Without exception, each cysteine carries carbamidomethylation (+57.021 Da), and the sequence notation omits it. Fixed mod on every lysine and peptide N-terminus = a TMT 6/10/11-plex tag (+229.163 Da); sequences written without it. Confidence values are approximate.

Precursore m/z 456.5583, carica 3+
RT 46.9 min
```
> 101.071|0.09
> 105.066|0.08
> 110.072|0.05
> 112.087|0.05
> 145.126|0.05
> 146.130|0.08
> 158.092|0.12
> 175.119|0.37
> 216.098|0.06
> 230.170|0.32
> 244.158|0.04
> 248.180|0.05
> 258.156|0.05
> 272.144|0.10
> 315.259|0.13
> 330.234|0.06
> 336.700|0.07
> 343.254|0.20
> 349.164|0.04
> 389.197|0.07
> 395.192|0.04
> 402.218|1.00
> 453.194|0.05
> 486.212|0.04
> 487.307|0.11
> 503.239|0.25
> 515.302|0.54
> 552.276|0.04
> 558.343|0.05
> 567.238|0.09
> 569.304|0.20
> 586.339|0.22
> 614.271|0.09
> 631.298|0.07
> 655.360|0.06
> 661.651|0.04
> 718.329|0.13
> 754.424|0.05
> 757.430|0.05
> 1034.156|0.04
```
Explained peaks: 101.07 is Q immonium, 112.09 is R-NH3 immonium, 158.09 is y1-NH3, 175.12 is y1, 216.10 is SQ internal, 230.17 is intact tag, 389.20 is y3-CH4SO, 402.22 is b2, 453.19 is y3, 487.31 is a3, 503.24 is y4-CH4SO, 515.30 is b3, 558.34 is a4, 567.24 is y4, 586.34 is b4, 631.30 is y5-CH4SO, 655.36 is b5-H2O, 718.33 is y6-CH4SO
Putative peptide: GDIASQNM[Oxidation]MR
Posterior probability: 55%
Competing matches: GDIASQNMM[Oxidation]R (45%)
Protein match: Collagen alpha-1(XII) chain (Col12a1, Q60847)

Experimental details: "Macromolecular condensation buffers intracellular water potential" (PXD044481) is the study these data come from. The analysed material came from Mus musculus. Sample conditions: material: primary lung fibroblasts; tmt channels: control, hypoosmotic, hyperosmotic, low temperature, high temperature (duplicates) mixed in one run. Proteins were proteolysed with trypsin. Acquired on Q Exactive with HCD.